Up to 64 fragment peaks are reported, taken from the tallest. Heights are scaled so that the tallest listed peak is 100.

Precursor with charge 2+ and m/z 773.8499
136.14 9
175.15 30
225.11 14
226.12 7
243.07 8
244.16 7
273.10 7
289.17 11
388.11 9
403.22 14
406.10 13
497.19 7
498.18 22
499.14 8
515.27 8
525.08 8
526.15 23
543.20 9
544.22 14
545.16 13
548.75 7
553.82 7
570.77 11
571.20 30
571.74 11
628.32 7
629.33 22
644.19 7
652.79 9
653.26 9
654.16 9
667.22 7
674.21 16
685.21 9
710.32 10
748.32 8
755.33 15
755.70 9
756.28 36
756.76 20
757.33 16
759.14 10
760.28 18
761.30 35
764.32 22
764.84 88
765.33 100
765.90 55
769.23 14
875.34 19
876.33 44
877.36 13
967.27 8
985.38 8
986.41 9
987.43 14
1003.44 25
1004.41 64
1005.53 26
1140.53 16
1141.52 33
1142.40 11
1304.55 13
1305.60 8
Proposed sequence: QNYHQDSEAAIN(deam)R
Conf.: leaning, 75%
Lower-ranked matches: nothing close
Precursor neutral mass: 1545.685 Da
Peak identities: {"175.15": "y1", "403.22": "y3", "674.21": "y6", "761.30": "y7", "876.33": "y8", "1004.41": "y9", "1141.52": "y10", "571.20": "y10^2", "1304.55": "y11", "652.79": "y11^2", "243.07": "b2", "406.10": "b3", "543.20": "b4", "629.33": "b11^2", "273.10": "y2-NH3", "986.41": "y9-H2O", "987.43": "y9-NH3", "225.11": "b2-H2O", "388.11": "b3-H2O", "525.08": "b4-H2O", "526.15": "b4-NH3", "653.26": "b5-H2O", "654.16": "b5-NH3", "769.23": "b6-NH3", "985.38": "b8-NH3", "515.27": "a4", "764.84": "prec-H2O^2", "136.14": "immonium Y", "877.36": "y8 13C", "1005.53": "y9 13C", "1142.40": "y10 13C", "1305.60": "y11 13C"}

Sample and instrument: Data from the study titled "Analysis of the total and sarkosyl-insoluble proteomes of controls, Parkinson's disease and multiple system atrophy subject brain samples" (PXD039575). The sample comes from Homo sapiens. Brain extracts (total solubilized or sarkosyl-insoluble) in Laemmli buffer, short SDS-PAGE stacking, in-gel trypsin digestion; nanoLC C18 4-40% gradient over 105 min, Orbitrap Fusion Lumos positive DDA, HCD, ion-trap MS/MS, label-free quantification. Conditions of this sample: material: post-mortem brain tissue. Enzyme used for proteolysis: trypsin. For these measurements the instrument was Orbitrap Fusion Lumos and fragmentation was done by HCD. Low-resolution MS/MS; allow 0.5 m/z on fragment masses.